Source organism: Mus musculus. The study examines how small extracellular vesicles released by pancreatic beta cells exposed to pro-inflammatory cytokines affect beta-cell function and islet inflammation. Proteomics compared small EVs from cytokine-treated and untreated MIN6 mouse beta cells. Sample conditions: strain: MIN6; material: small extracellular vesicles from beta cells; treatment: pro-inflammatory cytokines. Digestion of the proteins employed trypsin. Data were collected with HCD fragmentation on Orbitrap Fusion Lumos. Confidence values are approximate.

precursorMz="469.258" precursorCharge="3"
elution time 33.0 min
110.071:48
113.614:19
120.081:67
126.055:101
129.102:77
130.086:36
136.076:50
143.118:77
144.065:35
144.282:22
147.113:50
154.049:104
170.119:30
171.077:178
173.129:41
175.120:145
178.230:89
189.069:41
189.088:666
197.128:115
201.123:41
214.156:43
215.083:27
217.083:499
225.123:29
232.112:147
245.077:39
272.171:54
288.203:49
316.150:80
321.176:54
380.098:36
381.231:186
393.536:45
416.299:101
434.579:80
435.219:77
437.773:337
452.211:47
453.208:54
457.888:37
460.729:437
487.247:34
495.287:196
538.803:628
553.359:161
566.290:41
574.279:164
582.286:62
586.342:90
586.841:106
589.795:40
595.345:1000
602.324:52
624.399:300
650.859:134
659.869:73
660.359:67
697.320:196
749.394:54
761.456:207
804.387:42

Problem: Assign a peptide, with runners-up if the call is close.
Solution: SELSDLHAHKLR
Match confidence: 99%

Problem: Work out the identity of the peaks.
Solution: y10^2+ 595.345, a2 189.088, y9^2+ 538.803, b2 217.083, y7^2+ 437.773, y5 624.399, y6 761.456, y8^2+ 495.287, y6^2+ 381.231, y4 553.359, y1 175.120, y11-H2O^2+ 650.859, y10-H2O^2+ iso1 586.841, y3 416.299, y10-H2O^2+ 586.342, int. LSD 316.150, y11^2+ 659.869, int. SDLH 453.208, y2 288.203, immonium H 110.071, int. LS 201.123, int. LS-CO 173.129

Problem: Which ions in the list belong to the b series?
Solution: b2.

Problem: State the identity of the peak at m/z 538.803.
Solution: m/z 538.803 is labelled y9^2+, which refers to the last 9 residues (SDLHAHKLR), charge 2+.

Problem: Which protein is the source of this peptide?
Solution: Hemoglobin subunit alpha (HBA, P01966, Bos taurus), residues 82 to 93.

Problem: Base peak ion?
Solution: Assignment for m/z 595.345: y10^2+, i.e. the last 10 residues (LSDLHAHKLR), charge 2+.